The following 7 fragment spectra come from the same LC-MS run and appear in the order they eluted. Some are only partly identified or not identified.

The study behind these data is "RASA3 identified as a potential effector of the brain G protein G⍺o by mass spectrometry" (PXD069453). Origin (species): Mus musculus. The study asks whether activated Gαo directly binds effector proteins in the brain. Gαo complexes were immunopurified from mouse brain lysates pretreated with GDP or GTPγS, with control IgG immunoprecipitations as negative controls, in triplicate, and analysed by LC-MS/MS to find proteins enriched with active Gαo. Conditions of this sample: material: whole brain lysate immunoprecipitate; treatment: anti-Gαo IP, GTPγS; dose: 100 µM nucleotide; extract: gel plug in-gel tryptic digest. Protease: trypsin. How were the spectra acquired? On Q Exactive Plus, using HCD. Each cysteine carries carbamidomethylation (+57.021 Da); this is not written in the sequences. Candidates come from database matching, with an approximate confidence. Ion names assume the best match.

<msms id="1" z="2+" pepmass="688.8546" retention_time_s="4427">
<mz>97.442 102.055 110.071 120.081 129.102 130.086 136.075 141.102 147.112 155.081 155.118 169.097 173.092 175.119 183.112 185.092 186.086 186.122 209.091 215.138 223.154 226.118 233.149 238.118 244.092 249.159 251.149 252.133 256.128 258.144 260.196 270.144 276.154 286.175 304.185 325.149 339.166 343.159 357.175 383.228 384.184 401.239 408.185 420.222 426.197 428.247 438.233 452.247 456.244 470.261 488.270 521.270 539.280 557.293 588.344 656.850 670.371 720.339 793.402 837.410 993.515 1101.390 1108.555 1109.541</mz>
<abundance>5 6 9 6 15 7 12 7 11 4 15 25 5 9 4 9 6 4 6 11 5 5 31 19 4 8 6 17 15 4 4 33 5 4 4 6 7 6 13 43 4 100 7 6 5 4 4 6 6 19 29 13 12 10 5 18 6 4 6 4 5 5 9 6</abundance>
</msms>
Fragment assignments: {"147.112": "y1", "260.196": "y2", "793.402": "y6", "993.515": "y8", "1108.555": "y9", "384.184": "b3", "129.102": "y1-H2O", "130.086": "y1-NH3", "438.233": "y7-NH3²⁺", "488.270": "y8-H2O²⁺", "251.149": "b2-H2O", "252.133": "b2-NH3", "102.055": "immonium E", "120.081": "immonium F"}
Peptide call: (+26)-NKDTVFEEQIK
Confidence in the match: fair

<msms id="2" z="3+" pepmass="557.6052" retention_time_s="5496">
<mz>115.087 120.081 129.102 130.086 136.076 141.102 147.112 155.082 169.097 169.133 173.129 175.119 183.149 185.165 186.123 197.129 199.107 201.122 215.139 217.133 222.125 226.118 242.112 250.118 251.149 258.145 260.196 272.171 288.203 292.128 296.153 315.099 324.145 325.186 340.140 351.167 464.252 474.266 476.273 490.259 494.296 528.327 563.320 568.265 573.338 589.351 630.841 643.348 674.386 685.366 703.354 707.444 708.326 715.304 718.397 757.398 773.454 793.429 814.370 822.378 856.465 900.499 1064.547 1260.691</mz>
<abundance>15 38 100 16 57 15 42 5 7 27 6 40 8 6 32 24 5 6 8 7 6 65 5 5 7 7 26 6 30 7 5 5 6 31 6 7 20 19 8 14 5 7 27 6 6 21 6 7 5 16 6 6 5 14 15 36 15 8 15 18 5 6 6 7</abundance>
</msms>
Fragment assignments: {"147.112": "y1", "260.196": "y2", "476.273": "y4", "589.351": "y5", "718.397": "y6", "1064.547": "y9", "242.112": "b2", "708.326": "b6", "822.378": "b7", "129.102": "y1-H2O", "130.086": "y1-NH3"}
Peptide call: (ac)-AQLHDTNMELTDLK
Confidence in the match: good
Molecular formula: C70H115N19O26S
Source protein: Protein phosphatase 1 regulatory subunit 12A (Ppp1r12a, Q9DBR7)
Taxon: Mus musculus

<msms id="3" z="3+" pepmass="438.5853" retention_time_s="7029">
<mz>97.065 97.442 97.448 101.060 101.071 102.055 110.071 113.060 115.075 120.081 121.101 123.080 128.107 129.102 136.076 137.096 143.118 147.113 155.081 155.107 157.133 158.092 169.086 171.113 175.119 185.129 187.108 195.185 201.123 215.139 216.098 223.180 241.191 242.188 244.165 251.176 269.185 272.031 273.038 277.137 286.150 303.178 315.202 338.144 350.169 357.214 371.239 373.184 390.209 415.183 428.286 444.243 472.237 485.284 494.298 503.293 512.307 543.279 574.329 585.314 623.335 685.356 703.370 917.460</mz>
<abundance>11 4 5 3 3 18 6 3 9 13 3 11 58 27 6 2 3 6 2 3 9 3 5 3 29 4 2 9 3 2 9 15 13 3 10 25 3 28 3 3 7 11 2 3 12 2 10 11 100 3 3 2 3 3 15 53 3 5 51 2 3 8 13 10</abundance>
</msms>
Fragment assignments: {"175.119": "y1", "303.178": "y2", "390.209": "y3", "503.293": "y4", "574.329": "y5", "703.370": "y6", "917.460": "y8", "269.185": "b2", "512.307": "b4", "158.092": "y1-NH3", "286.150": "y2-NH3", "373.184": "y3-NH3", "485.284": "y4-H2O", "685.356": "y6-H2O", "251.176": "b2-H2O", "494.298": "b4-H2O", "128.107": "a1", "241.191": "a2", "157.133": "internal-AL-CO", "185.129": "internal-AL", "201.123": "internal-LS", "216.098": "internal-SQ", "242.188": "internal-LK", "357.214": "internal-LKD", "415.183": "internal-DVEA", "472.237": "internal-KDVE", "101.071": "immonium Q", "102.055": "immonium E"}
Peptide call: (ac)-LLKDVEALSQR
Confidence in the match: good
Molecular formula: C57H100N16O19
Source protein: Myosin-10 (Myh10, Q61879)
Taxon: Mus musculus

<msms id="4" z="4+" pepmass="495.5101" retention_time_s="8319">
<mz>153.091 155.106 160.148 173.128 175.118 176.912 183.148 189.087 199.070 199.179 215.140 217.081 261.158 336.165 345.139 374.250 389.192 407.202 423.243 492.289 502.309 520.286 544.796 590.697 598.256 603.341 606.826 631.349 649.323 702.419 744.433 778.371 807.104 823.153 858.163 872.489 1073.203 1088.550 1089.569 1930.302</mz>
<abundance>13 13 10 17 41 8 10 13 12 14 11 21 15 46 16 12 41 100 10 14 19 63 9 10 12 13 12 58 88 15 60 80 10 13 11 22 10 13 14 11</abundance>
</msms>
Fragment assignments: {"175.118": "y1", "374.250": "y3", "502.309": "y4", "631.349": "y5", "744.433": "y6", "872.489": "y7", "336.165": "b3", "407.202": "b4", "520.286": "b5", "649.323": "b6", "778.371": "b7", "389.192": "b4-H2O", "492.289": "a5", "189.087": "internal-SE-CO", "199.070": "internal-SE-H2O", "217.081": "internal-SE", "345.139": "internal-SEQ"}
Peptide call: (+26)-HATALEELSEQLEQAKR
Confidence in the match: good
Source protein: Myosin-10 (Myh10, Q61879)
Taxon: Mus musculus

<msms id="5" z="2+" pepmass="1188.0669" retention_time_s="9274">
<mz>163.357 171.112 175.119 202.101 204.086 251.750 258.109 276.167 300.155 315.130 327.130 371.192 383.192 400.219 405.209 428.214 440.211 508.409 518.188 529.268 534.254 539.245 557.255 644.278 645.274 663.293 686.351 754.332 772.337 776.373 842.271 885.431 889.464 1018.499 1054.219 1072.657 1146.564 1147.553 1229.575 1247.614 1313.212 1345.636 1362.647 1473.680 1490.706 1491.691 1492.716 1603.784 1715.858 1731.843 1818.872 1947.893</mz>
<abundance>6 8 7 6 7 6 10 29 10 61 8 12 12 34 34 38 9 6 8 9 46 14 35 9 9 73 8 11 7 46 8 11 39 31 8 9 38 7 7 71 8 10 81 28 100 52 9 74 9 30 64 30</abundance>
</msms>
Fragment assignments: {"175.119": "y1", "276.167": "y2", "405.209": "y3", "534.254": "y4", "663.293": "y5", "776.373": "y6", "889.464": "y7", "1018.499": "y8", "1146.564": "y9", "1247.614": "y10", "1362.647": "y11", "1490.706": "y12", "1603.784": "y13", "1731.843": "y14", "1818.872": "y15", "1947.893": "y16", "258.109": "b3", "315.130": "b4", "428.214": "b5", "557.255": "b6", "885.431": "b9", "1229.575": "b12", "1473.680": "y12-NH3", "539.245": "b6-H2O", "754.332": "b8-H2O", "400.219": "a5", "171.112": "internal-GL", "300.155": "internal-GLE", "371.192": "internal-QEL"}
Peptide call: DAAGLESQLQDTQELLQ(deam)EETR
Confidence in the match: firm
Molecular formula: C97H159N27O42
Source protein: Myosin-10 (Myh10, Q61879)
Taxon: Mus musculus

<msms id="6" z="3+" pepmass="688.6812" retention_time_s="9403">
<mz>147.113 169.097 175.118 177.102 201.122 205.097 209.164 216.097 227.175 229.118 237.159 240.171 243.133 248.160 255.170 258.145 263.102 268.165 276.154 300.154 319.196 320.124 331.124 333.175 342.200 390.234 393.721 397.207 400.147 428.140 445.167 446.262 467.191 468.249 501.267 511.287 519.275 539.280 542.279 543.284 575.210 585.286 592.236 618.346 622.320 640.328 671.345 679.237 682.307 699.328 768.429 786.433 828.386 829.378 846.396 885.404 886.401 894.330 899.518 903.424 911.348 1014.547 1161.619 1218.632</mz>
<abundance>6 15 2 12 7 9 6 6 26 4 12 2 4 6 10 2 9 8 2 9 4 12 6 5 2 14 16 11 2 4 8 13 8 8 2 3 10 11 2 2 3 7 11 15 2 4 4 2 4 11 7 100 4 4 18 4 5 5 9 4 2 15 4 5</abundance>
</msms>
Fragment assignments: {"147.113": "y1", "248.160": "y2", "319.196": "y3", "390.234": "y4", "519.275": "y5", "618.346": "y6", "786.433": "y8", "393.721": "y8²⁺", "899.518": "y9", "1014.547": "y10", "1161.619": "y11", "1218.632": "y12", "255.170": "b2", "342.200": "b3", "585.286": "b5", "699.328": "b6", "846.396": "b7", "903.424": "b8", "501.267": "y5-H2O", "768.429": "y8-H2O", "237.159": "b2-H2O", "682.307": "b6-NH3", "828.386": "b7-H2O", "829.378": "b7-NH3", "885.404": "b8-H2O", "886.401": "b8-NH3", "227.175": "a2", "169.097": "internal-PA", "177.102": "internal-FG-CO", "201.122": "internal-DL-CO", "205.097": "internal-FG", "216.097": "internal-SQ", "229.118": "internal-DL", "263.102": "internal-FD", "268.165": "internal-PAV", "300.154": "internal-AVE", "320.124": "internal-GFD", "331.124": "internal-SQD", "397.207": "internal-DLPA", "445.167": "internal-SQDN", "467.191": "internal-FGFD", "539.280": "internal-PAVEAA"}
Peptide call: (ac)-LVSQDNFGFDLPAVEAATK
Confidence in the match: good
Molecular formula: C93H142N22O31
Source protein: Spectrin beta chain, non-erythrocytic 1 (Sptbn1, Q62261)
Taxon: Mus musculus

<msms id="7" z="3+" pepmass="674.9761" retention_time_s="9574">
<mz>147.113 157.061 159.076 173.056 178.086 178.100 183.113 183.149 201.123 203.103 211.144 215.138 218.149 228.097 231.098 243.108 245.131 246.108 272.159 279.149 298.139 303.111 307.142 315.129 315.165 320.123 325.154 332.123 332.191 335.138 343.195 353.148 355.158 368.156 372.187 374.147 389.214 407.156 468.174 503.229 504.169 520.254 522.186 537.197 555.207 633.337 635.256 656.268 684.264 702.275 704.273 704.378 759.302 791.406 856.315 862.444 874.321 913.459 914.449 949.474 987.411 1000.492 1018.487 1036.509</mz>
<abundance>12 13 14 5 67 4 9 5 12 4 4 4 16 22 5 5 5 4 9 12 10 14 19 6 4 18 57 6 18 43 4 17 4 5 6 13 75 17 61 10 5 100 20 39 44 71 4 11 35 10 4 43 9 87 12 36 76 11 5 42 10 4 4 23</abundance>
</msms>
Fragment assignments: {"147.113": "y1", "218.149": "y2", "332.191": "y3", "389.214": "y4", "520.254": "y5", "633.337": "y6", "704.378": "y7", "791.406": "y8", "862.444": "y9", "949.474": "y10", "1036.509": "y11", "353.148": "b2", "468.174": "b3", "555.207": "b4", "702.275": "b5", "759.302": "b6", "874.321": "b7", "987.411": "b8", "201.123": "y2-NH3", "315.165": "y3-NH3", "372.187": "y4-NH3", "503.229": "y5-NH3", "1018.487": "y11-H2O", "335.138": "b2-H2O", "537.197": "b4-H2O", "684.264": "b5-H2O", "856.315": "b7-H2O", "178.086": "a1", "325.154": "a2", "159.076": "internal-SA", "173.056": "internal-GD", "228.097": "internal-SSA-H2O", "243.108": "internal-GNA", "245.131": "internal-IM", "246.108": "internal-SSA", "272.159": "internal-SAI", "303.111": "internal-MGN", "320.123": "internal-FGD", "343.195": "internal-ASAI", "374.147": "internal-MGNA", "407.156": "internal-DSFG"}
Peptide call: (ac)-YFDSFGDLSSASAIMGNAK
Confidence in the match: good
Molecular formula: C89H131N21O31S